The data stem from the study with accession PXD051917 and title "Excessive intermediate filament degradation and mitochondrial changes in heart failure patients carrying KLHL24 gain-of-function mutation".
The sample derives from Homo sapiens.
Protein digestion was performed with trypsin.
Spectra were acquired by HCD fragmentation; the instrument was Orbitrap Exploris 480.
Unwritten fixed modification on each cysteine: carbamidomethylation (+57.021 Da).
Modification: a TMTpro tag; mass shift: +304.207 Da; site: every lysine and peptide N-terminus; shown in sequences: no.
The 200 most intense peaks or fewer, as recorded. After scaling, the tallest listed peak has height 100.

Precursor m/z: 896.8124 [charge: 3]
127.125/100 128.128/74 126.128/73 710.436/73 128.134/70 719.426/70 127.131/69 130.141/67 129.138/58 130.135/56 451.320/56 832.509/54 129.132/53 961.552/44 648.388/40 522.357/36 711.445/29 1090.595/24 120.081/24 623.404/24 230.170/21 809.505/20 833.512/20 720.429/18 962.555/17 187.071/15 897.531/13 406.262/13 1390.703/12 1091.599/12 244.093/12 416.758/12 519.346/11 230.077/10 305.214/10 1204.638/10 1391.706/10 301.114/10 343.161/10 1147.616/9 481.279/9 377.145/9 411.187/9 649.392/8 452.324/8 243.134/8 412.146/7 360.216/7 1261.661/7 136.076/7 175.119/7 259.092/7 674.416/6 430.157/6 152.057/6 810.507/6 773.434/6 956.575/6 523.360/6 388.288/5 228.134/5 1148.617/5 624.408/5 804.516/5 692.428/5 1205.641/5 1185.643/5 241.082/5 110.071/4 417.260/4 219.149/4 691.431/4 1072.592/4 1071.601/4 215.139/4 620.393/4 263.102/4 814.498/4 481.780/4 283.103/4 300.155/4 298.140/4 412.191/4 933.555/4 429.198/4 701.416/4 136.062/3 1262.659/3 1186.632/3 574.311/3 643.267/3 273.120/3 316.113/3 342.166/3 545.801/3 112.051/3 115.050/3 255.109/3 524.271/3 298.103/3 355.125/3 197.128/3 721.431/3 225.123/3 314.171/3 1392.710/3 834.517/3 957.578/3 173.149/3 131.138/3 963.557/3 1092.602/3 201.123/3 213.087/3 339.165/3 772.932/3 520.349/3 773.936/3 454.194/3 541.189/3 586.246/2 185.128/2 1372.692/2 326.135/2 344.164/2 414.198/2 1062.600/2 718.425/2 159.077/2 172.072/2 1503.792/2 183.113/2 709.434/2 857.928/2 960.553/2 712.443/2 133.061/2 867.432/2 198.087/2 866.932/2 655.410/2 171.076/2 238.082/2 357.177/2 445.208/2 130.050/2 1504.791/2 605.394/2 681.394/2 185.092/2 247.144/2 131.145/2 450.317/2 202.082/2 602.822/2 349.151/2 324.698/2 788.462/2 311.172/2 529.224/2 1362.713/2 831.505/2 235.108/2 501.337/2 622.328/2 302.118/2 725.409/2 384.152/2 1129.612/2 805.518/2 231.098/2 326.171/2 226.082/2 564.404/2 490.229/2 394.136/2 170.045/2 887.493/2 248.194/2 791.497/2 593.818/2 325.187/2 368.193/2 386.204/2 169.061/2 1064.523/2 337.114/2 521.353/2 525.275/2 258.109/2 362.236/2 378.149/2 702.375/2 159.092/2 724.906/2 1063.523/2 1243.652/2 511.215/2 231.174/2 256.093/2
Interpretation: TLEALEEGGGELNDFVSTAK
Posterior probability: 0.99
Next best: none in contention
Mods: only the fixed ones
Molecular formula: C105[13C]14H192N24[15N]4O41
Precursor error: +0.1 ppm
Matched intensity: 84%
Annotated peaks: 115.05 = internal GG, 120.08 = imm(F), 126.13 = reporter, 127.13 = reporter, 127.13 = reporter, 128.13 = reporter, 128.13 = reporter, 129.13 = reporter, 129.14 = reporter, 130.14 = reporter, 130.14 = reporter, 131.14 = reporter, 131.15 = reporter, 159.08 = internal EG-CO, 169.06 = internal EG-H2O, 172.07 = internal GGG, 185.13 = internal AL, 187.07 = internal EG, 202.08 = internal ND-CO, 215.14 = internal LE-CO, 219.15 = internal FV-CO, 225.12 = internal LE-H2O, 226.08 = internal EGG-H2O, 228.13 = internal LN, 230.08 = internal ND, 231.10 = internal EE-CO, 235.11 = internal DF-CO, 241.08 = internal EE-H2O, 243.13 = internal LE, 244.09 = internal EGG, 247.14 = internal FV, 259.09 = internal EE, 263.10 = internal DF, 298.10 = internal EEG-H2O, 300.16 = internal GEL, 301.11 = internal EGGG, 302.12 = internal EGGG+i, 305.21 = tag ion, 314.17 = internal LEA, 316.11 = internal EEG, 339.17 = internal ELN-H2O, 343.16 = internal LND, 344.16 = internal LND+i, 357.18 = internal ELN, 377.15 = internal NDF, 378.15 = internal NDF+i, 406.26 = b1, 414.20 = internal GELN, 429.20 = internal LEEG, 451.32 = y1, 452.32 = y1+i, 490.23 = internal LNDF, 501.34 = b2-H2O, 519.35 = b2, 520.35 = b2+i, 521.35 = b2+2i, 522.36 = y2, 523.36 = y2+i, 605.39 = y3-H2O, 620.39 = a3, 623.40 = y3, 624.41 = y3+i, 648.39 = b3, 649.39 = b3+i, 691.43 = a4, 692.43 = y4-H2O, 701.42 = b4-H2O, 710.44 = y4, 711.45 = y4+i, 712.44 = y4+2i, 719.43 = b4, 720.43 = b4+i, 721.43 = b4+2i, 791.50 = y5-H2O, 804.52 = a5, 805.52 = a5+i, 809.51 = y5, 810.51 = y5+i, 814.50 = b5-H2O, 832.51 = b5, 833.51 = b5+i, 834.52 = b5+2i, 933.56 = a6, 956.58 = y6, 957.58 = y6+i, 961.55 = b6, 962.56 = b6+i, 963.56 = b6+2i, 1062.60 = a7, 1071.60 = y7, 1072.59 = b7-H2O, 1090.60 = b7, 1091.60 = b7+i, 1092.60 = b7+2i, 1129.61 = b8-H2O, 1147.62 = b8, 1148.62 = b8+i, 1185.64 = y8, 1186.63 = b9-H2O, 1204.64 = b9, 1205.64 = b9+i, 1243.65 = b10-H2O, 1261.66 = b10, 1262.66 = b10+i, 1362.71 = a11, 1372.69 = b11-H2O, 1390.70 = b11, 1391.71 = b11+i, 1392.71 = b11+2i, 1503.79 = b12, 1504.79 = b12+i